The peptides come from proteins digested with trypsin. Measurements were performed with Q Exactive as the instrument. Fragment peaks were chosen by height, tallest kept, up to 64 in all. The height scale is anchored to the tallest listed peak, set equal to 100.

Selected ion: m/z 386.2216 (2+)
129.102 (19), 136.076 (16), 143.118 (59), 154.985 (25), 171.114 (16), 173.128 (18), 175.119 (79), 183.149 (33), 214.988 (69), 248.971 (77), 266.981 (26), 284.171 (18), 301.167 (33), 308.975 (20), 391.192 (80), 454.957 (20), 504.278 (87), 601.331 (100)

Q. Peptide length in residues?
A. 7 amino acid residues.

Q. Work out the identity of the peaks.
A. 143.118 -> a2, 171.114 -> b2, 175.119 -> y1, 301.167 -> y5^2, 391.192 -> y3, 504.278 -> y4, 601.331 -> y5

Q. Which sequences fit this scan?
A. AVPLSER
Match confidence: highly likely

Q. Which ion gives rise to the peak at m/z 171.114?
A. It is b2 at m/z 171.114: the first 2 residues (AV), charge 1+.

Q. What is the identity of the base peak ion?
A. The identity of the m/z 601.331 peak is y5: the last 5 residues (PLSER), charge 1+.

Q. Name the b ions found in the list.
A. b2.